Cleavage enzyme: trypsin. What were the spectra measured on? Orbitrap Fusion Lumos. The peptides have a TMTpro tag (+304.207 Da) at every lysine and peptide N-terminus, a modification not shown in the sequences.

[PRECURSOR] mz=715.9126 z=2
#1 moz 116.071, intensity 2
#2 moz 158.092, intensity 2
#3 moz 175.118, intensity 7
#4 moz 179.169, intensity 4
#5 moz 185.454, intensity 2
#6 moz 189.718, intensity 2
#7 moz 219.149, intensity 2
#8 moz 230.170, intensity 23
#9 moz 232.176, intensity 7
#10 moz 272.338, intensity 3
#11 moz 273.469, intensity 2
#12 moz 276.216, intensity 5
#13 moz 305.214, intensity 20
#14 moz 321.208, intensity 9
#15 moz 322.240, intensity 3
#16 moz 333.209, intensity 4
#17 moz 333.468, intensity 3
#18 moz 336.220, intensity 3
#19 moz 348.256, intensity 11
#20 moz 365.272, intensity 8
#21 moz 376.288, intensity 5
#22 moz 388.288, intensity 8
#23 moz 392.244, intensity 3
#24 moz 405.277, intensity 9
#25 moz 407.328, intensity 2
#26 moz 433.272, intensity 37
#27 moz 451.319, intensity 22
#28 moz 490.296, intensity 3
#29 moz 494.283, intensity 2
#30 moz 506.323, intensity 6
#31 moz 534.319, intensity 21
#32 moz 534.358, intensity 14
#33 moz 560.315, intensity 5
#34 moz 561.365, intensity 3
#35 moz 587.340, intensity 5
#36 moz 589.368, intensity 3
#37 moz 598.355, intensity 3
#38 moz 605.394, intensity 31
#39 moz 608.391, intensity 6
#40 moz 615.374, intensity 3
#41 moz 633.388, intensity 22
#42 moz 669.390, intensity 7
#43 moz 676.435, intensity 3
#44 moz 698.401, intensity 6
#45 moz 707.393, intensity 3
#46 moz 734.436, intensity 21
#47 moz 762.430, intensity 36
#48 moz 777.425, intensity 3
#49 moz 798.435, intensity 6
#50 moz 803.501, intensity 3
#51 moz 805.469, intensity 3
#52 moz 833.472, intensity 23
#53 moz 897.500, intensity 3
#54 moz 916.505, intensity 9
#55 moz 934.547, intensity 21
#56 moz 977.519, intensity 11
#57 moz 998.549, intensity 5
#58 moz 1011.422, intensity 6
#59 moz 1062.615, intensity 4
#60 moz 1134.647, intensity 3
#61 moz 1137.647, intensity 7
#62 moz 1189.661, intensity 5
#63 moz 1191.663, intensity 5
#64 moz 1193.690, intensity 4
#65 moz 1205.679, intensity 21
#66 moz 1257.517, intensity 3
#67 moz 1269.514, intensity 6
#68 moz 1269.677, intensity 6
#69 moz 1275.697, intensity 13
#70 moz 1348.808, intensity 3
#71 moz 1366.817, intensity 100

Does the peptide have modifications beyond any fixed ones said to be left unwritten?
Yes, report oxidation on M6.

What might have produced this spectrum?
1. QTVEAM[Oxidation]K: 0.99

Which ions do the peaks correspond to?
305.214 -> tag ion, 405.277 -> a1, 433.272 -> b1, 451.319 -> y1, 506.323 -> a2, 534.319 -> b2, 534.358 -> y2-CH4SO, 598.355 -> y2, 605.394 -> a3, 615.374 -> b3-H2O, 633.388 -> b3, 669.390 -> y3, 707.393 -> p-NH3(2+), 734.436 -> a4, 762.430 -> b4, 798.435 -> y4, 805.469 -> a5, 833.472 -> b5, 897.500 -> y5, 916.505 -> b6-CH4SO, 934.547 -> y6-CH4SO, 998.549 -> y6

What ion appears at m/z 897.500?
The signal at m/z 897.500 corresponds to y5, namely the last 5 residues (VEAMK), charge 1+.

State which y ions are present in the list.
y1, y2, y3, y4, y5 and y6.

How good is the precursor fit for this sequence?
Calculated m/z 715.9121 implies an error of +0.7 ppm.

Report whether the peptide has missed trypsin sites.
None present.